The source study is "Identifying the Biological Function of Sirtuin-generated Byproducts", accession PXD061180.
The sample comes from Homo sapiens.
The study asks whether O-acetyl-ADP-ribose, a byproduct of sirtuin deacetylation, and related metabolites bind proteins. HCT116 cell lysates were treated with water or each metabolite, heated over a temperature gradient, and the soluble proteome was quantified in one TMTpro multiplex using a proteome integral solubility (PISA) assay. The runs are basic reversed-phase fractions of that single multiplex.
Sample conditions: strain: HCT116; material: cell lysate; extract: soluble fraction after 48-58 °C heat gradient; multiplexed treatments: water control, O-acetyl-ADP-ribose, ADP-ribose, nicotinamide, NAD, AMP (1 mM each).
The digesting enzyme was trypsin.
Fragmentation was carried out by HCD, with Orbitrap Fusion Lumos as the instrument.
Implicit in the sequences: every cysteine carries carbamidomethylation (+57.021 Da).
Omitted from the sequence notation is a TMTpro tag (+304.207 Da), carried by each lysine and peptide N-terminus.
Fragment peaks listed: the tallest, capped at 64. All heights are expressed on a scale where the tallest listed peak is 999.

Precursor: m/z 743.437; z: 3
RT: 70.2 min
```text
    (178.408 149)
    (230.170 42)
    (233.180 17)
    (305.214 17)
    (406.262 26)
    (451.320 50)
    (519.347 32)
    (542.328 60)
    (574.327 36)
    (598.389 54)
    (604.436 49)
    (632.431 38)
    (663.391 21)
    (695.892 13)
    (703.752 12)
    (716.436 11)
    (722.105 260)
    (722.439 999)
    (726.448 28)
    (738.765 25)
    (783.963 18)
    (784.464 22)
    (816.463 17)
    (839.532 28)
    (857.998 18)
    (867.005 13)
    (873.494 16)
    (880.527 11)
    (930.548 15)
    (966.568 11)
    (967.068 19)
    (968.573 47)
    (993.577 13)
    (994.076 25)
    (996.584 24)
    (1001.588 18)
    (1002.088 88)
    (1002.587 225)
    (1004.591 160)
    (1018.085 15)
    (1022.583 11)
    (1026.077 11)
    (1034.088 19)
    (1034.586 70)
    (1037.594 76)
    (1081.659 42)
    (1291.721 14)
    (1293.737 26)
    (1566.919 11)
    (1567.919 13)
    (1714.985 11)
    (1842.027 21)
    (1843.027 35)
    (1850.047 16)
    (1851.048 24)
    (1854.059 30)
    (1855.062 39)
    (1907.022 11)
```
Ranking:
- TLIM(ox)RPDLELQFK - 0.90
Elemental formula: C89[13C]14H172N20[15N]4O27S | Theoretical neutral mass: 2227.2896 Da | Explained intensity: 23% | Bond coverage: 10 of 12 | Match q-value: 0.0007 | From protein: Zinc finger MIZ domain-containing protein 2 (ZMIZ2, Q8NF64) | Residues: 458-470 | Residues the ladder does not order: M4-R5, P6-D7
Peak labels: y1 at 451.320 | y2 at 598.389 | y3 at 726.448 | y4 at 839.532 | y5 at 968.573 | y6 at 1081.659 | y8 at 1293.737 | b1 at 406.262 | b2 at 519.347 | b3 at 632.431 | b7²⁺ at 574.327 | b11-CH4SO at 1566.919 | a3 at 604.436 | p-CH4SO³⁺ at 722.105 | whole tag at 305.214 | b11-CH4SO iso1 at 1567.919